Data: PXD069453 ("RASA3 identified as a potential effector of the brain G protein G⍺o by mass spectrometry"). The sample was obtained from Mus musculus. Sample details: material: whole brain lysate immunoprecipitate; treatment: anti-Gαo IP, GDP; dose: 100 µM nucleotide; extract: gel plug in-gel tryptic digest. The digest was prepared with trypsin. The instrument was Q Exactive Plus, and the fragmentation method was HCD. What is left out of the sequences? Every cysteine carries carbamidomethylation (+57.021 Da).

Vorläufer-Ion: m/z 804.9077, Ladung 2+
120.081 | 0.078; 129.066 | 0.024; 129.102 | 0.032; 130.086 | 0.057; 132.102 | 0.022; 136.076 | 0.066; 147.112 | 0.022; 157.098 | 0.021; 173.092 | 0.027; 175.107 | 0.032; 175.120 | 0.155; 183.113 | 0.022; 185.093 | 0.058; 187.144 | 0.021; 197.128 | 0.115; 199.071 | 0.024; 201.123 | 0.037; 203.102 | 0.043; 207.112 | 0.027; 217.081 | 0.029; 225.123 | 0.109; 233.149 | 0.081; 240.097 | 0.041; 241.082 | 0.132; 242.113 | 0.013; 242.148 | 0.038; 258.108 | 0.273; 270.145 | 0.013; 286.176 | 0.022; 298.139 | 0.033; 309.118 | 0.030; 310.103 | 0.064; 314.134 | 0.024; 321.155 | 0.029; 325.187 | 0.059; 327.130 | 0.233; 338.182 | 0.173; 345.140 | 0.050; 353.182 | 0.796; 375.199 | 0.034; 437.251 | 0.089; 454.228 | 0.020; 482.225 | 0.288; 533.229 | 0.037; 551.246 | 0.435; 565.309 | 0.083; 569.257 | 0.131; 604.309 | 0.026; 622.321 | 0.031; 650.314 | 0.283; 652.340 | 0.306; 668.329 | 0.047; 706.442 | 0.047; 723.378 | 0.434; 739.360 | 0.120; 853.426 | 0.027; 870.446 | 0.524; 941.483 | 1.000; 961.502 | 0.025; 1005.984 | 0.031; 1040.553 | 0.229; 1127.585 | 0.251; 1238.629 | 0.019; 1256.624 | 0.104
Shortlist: {"(pyro)-QIQESVAFASQVYR": 0.99}
PTMs: cyclisation to pyroglutamate on the N-terminus
Elemental formula: C72H109N19O23
Calculated mass: 1607.7944 Da
Mass error: +4.0 ppm
Share of listed intensity explained: 86%
Bonds covered: 12 of 13
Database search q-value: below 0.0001
Measured neutral mass: 1607.801 Da
What each peak is:
* 175.120 = y1 +R
* 338.182 = y2 +Y
* 437.251 = y3 +V
* 565.309 = y4 +Q
* 652.340 = y5 +S
* 723.378 = y6 +A
* 870.446 = y7 +F
* 941.483 = y8 +A
* 1040.553 = y9 +V
* 1127.585 = y10 +S
* 1256.624 = y11 +E
* 225.123 = b2 +(pyro)-QI
* 353.182 = b3 +Q
* 482.225 = b4 +E
* 569.257 = b5 +S
* 668.329 = b6 +V
* 739.360 = b7 +A
* 321.155 = y2-NH3
* 853.426 = y7-NH3
* 207.112 = b2-H2O
* 551.246 = b5-H2O
* 650.314 = b6-H2O
* 197.128 = a2
* 325.187 = a3
* 454.228 = a4
* 199.071 = internal ES-H2O
* 217.081 = internal ES
* 240.097 = internal QE-H2O
* 242.148 = internal IQ
* 258.108 = internal QE
* 327.130 = internal QES-H2O
* 345.140 = internal QES
* 120.081 = F immonium
* 136.076 = Y immonium